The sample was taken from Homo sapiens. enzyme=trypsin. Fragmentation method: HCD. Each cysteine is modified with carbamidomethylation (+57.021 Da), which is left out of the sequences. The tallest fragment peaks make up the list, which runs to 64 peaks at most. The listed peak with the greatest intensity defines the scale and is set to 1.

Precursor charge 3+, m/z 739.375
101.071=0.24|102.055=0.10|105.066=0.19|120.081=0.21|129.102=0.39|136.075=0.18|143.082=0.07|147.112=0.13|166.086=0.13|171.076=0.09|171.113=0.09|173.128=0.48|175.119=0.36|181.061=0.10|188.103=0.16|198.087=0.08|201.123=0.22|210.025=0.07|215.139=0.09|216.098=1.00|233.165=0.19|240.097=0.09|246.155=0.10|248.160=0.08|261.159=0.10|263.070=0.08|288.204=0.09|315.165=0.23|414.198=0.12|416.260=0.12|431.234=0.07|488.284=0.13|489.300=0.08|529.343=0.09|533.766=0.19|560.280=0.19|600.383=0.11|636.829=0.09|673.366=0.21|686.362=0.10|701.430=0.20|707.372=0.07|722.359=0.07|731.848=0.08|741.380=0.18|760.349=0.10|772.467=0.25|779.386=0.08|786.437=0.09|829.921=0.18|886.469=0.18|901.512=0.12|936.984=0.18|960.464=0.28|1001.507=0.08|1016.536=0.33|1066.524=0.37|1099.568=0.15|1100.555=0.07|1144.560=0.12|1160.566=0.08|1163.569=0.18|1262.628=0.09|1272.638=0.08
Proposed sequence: NTQTLTADVKDNEIIEQQR (0.99)
Chemical formula: C91H154N28O36 | Monoisotopic mass: 2215.1081 Da | Intensity explained: 33% | Backbone bonds with an ion: 13 of 18 | From protein: Centromere-associated protein E (CENPE, Q02224) | Order not shown by the fragments: N1-T2, A7-D8, D11-E13
Ions assigned: 216.10 b2, 175.12 y1, 101.07 imm Q, 673.37 y5, 560.28 y4, 936.98 y16++, 829.92 y14++, 886.47 y15++, 188.10 a2, 1144.56 y9, 686.36 y11++, 102.06 imm E, 786.44 y6, 636.83 y10++, 198.09 b2-H2O, 1272.64 y10, 779.39 y13++, 431.23 y3